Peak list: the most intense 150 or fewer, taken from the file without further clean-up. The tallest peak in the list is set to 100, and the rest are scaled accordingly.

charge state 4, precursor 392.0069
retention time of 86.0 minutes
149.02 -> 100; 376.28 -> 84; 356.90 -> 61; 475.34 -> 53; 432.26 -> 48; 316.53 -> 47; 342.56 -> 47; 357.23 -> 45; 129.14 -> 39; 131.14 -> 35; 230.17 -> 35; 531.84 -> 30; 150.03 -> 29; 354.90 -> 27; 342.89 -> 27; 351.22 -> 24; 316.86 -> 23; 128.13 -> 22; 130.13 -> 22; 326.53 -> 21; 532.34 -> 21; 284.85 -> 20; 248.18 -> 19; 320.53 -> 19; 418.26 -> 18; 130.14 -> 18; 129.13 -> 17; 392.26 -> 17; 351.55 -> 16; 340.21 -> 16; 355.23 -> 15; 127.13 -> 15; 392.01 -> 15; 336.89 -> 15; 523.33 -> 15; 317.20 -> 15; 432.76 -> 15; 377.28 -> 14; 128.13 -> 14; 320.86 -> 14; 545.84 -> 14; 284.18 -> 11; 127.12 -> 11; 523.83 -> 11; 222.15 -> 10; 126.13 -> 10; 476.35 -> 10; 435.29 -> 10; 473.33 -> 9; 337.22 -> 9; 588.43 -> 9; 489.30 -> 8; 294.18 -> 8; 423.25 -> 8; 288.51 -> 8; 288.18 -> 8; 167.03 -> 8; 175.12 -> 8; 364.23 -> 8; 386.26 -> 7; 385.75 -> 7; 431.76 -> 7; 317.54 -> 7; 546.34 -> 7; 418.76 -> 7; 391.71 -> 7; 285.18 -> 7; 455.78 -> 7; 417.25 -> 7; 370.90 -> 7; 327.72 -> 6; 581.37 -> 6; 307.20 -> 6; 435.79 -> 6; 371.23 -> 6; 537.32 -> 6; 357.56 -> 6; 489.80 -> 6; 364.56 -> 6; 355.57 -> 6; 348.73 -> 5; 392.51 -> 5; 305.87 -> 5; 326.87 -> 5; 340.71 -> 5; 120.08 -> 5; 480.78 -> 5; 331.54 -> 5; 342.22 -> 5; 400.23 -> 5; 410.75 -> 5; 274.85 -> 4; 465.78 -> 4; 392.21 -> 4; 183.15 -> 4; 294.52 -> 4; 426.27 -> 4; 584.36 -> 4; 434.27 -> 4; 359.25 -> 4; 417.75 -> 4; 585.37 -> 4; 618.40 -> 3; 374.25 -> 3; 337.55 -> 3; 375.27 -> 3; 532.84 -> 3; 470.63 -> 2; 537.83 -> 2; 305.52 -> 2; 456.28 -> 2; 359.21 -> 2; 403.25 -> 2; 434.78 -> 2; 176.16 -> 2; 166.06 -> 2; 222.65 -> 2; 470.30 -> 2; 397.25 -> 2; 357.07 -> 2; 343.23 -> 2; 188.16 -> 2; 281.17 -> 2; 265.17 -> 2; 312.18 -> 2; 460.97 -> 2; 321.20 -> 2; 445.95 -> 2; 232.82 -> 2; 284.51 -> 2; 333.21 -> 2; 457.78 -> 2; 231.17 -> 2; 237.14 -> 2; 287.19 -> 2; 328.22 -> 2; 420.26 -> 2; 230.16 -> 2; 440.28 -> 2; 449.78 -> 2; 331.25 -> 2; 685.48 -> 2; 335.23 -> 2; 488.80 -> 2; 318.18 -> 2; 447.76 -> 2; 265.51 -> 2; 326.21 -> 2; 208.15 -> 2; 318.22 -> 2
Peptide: [+229.1629]-GRPRPSPLVK[+229.1629]
Conf.: confident, 99%
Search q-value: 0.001
Organism: Homo sapiens
Ions assigned: y1 (376.28) | y2 (475.34) | y3 (588.43) | y4 (685.48) | y6++ (435.29) | y7+++ (342.56) | b1 (287.19) | b2++ (222.15) | b4++ (348.73) | b4+++ (232.82) | b5++ (397.25) | b5+++ (265.17) | b6+++ (294.18) | b7++ (489.30) | b7+++ (326.53) | b8++ (545.84) | b8+++ (364.23) | y1-NH3 (359.25) | b2-NH3 (426.27) | b4-NH3++ (340.21) | b6-H2O++ (431.76) | b6-NH3++ (432.26) | b7-NH3++ (480.78) | b8-NH3++ (537.32) | p++++ (392.01) | tag ion (230.17) | reporter ion (126.13) | reporter ion (127.12) | reporter ion (127.13) | reporter ion (128.13) | reporter ion (128.13) | reporter ion (129.13) | reporter ion (129.14) | reporter ion (130.13) | reporter ion (130.14) | reporter ion (131.14) | b2++ iso1 (222.65) | tag ion iso1 (231.17) | b5+++ iso1 (265.51) | b6+++ iso1 (294.52) | b7+++ iso1 (326.87) | b4-NH3++ iso1 (340.71) | y7+++ iso1 (342.89) | y7+++ iso2 (343.23) | b8+++ iso1 (364.56) | y1 iso1 (377.28) | p++++ iso1 (392.26) | p++++ iso2 (392.51) | b6-NH3++ iso1 (432.76) | y6++ iso1 (435.79) | y2 iso1 (476.35) | b7++ iso1 (489.80) | b8-NH3++ iso1 (537.83) | b8++ iso1 (546.34)

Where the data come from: The sample derives from Homo sapiens. Experimental condition: material: lung tissue; clinical group: never-smoker lung adenocarcinoma without EGFR or ALK alteration; extract: tryptic peptides, high-pH reversed-phase fraction, global proteome; fraction: 17. Proteolysis: trypsin. Run on Q Exactive, fragmented with HCD.